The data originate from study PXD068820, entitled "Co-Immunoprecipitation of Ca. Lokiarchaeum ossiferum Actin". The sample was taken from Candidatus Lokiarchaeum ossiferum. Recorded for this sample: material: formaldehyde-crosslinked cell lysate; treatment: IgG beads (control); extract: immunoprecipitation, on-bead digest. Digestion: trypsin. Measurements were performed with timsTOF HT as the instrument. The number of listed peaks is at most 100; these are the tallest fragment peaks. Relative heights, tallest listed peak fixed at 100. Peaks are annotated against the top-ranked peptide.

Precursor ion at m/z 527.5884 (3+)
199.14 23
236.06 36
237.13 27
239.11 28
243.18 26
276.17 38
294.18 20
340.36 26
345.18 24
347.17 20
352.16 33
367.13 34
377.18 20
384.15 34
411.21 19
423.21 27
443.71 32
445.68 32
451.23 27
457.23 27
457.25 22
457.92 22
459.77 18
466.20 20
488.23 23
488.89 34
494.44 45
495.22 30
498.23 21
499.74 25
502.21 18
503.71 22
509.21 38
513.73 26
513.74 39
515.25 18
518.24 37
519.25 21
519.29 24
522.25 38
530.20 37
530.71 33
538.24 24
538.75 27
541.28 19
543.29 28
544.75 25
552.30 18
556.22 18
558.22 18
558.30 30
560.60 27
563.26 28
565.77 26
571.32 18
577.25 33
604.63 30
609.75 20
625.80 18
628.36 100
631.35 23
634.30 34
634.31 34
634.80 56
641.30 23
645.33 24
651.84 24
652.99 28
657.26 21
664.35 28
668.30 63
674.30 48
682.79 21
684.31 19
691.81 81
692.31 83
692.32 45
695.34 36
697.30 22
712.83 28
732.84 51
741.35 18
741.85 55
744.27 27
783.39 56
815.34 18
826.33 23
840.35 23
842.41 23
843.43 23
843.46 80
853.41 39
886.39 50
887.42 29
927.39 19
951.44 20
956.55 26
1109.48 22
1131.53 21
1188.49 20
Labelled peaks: y2 +FK 294.18 | y3 +Y 457.25 | y4 +T 558.30 | y5 +H 695.34 | y7 +AS 853.41 | y9++ +NY 565.77 | y10++ +H 634.30 | y11++ +D 691.81 | y12++ +V 741.35 | b2 +VV 199.14 | b4 +DH 451.23 | b8 886.39 | b8++ 443.71 | y2-H2O 276.17 | y8-H2O++ 499.74 | y12-NH3++ 732.84 | b9-NH3++ 503.71 | y11++ isotope 692.31
Candidate peptides:
  VVDHNYASHTYFK (prob. 99%)
Calculated monoisotopic mass: 1579.7419 Da
Bond coverage: 9 of 12
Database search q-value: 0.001
Protein match: F420-non-reducing hydrogenase vhc subunit A (NEF87_001639, A0ABY6HPB6)
Location: 272-284
Precursor neutral mass: 1579.743 Da